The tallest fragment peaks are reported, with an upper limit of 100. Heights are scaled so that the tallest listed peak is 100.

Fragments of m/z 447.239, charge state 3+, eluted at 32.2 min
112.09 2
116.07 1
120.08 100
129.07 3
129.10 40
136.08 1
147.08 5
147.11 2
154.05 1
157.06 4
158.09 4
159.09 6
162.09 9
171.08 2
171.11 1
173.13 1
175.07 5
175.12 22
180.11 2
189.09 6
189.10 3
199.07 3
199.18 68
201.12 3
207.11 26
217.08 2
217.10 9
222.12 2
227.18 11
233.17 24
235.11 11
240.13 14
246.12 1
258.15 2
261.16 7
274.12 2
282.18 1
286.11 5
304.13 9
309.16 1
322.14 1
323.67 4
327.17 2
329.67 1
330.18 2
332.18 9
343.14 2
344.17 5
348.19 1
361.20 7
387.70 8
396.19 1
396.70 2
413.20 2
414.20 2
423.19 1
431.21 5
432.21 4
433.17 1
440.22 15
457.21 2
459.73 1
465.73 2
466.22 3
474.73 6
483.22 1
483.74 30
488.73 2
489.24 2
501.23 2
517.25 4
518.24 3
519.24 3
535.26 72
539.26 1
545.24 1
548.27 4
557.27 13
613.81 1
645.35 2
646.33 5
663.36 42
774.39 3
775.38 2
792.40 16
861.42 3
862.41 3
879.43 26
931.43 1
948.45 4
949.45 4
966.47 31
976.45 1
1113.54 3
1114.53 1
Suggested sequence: LLFSSEKSSWR
Match probability: 99%
Matched intensity: 82%
Cleavages seen: 9 of 10
Measured neutral mass: 1338.695 Da
Stretches of unproven order: none
Ion assignments:
112.09	imm R-17
120.08	imm F
147.08	internal SS-28
157.06	internal SS-18
158.09	y1-17
159.09	imm W
175.07	internal SS
175.12	y1
199.18	a2
207.11	internal FS-28
227.18	b2
233.17	internal LF-28
235.11	internal FS
240.13	internal EK-18
246.12	internal SW-28
258.15	internal EK
261.16	internal LF
274.12	internal SW
304.13	internal FSS-18
322.14	internal FSS
323.67	y5-17(2+)
330.18	internal LFS-18
332.18	y5(2+)
344.17	y2-17
348.19	internal LFS
361.20	y2
387.70	y6-18(2+)
396.70	y6(2+)
432.21	internal SSEK
440.22	y7(2+)
474.73	y8-18(2+)
483.74	y8(2+)
517.25	y4-18
518.24	y4-17
535.26	y4
548.27	y9-18(2+)
557.27	y9(2+)
613.81	y10(2+)
645.35	y5-18
646.33	y5-17
663.36	y5
774.39	y6-18
775.38	y6-17
792.40	y6
861.42	y7-18
862.41	y7-17
879.43	y7
948.45	y8-18
966.47	y8
1113.54	y9

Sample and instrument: The sample: run type: standard. Frag. method: HCD. No biological sample was used; the peptides were synthesised.